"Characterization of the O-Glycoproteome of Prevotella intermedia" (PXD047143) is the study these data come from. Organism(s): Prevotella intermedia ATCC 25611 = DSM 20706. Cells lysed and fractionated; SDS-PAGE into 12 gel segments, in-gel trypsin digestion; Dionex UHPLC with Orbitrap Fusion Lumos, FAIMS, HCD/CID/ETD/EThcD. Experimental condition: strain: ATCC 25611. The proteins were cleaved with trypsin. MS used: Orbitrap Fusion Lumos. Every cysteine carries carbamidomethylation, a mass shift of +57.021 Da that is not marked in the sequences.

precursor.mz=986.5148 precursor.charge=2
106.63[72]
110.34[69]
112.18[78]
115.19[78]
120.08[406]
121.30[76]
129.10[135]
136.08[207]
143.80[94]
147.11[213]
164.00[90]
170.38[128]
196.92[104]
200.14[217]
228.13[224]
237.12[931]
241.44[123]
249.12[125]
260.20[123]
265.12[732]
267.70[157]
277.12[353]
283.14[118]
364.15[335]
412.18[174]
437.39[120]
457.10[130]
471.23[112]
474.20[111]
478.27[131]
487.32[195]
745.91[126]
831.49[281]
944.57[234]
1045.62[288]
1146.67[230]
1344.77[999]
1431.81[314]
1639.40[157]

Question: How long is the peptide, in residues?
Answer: 18 residues.

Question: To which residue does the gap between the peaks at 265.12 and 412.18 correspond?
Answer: gap=147.06; residue=phenylalanine (F); residue mass=147.07

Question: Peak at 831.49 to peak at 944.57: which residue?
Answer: A gap of 113.08 fits leucine or isoleucine (L/I), residue mass 113.08.

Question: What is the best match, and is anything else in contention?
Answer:
#1 TYFESPTTTLSASVNIIK 0.99

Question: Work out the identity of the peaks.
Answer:
y1: 147.11
y2: 260.20
y4: 487.32
y8: 831.49
y9: 944.57
y10: 1045.62
y11: 1146.67
y13: 1344.77
y14: 1431.81
b2: 265.12
b3: 412.18
y1-18: 129.10
a2: 237.12
internal NI-28: 200.14
internal NI: 228.13
internal FE-28: 249.12
internal FE: 277.12
internal FES: 364.15
F immonium: 120.08
Y immonium: 136.08

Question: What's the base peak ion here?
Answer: The ion observed at m/z 1344.77 is y13. It represents the last 13 residues (PTTTLSASVNIIK), charge 1+.

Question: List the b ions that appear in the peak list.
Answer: b2 and b3.